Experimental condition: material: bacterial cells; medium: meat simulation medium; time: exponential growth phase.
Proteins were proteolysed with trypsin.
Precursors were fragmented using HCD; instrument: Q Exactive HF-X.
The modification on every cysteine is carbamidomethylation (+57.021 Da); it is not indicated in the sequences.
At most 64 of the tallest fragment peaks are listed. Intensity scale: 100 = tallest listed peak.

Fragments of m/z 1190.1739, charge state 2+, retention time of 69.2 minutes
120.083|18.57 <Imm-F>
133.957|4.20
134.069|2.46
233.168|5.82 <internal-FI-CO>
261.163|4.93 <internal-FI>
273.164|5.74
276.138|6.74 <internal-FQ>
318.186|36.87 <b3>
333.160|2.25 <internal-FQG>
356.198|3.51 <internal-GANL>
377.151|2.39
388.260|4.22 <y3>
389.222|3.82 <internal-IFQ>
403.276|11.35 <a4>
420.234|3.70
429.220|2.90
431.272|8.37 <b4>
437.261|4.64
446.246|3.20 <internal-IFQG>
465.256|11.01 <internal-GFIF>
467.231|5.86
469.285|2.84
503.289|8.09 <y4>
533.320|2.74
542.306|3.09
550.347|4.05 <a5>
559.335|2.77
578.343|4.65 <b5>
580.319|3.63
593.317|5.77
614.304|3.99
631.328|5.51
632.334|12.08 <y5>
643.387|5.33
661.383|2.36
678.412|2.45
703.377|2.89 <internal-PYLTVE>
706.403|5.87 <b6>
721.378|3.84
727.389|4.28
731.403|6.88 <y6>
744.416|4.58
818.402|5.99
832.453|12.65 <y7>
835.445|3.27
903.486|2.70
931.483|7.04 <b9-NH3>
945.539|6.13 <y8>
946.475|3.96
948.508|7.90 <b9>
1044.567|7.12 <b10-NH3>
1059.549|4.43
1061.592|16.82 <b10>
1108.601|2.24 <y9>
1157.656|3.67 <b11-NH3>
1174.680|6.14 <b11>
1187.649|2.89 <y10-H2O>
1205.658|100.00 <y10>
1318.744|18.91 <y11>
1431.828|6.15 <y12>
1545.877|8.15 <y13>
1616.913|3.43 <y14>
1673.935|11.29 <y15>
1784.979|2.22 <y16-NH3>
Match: IGFIFQGANLIPYLTVEDQLK
Conf.: 0.99
Mods: none | Molecular formula: C113H175N25O31 | Calculated mass: 2378.2886 Da | Bonds covered: 16 of 20 | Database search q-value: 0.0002 | Protein's organism: Brochothrix thermosphacta | Order not fixed by the main ion series: I1-F3, Q19-K21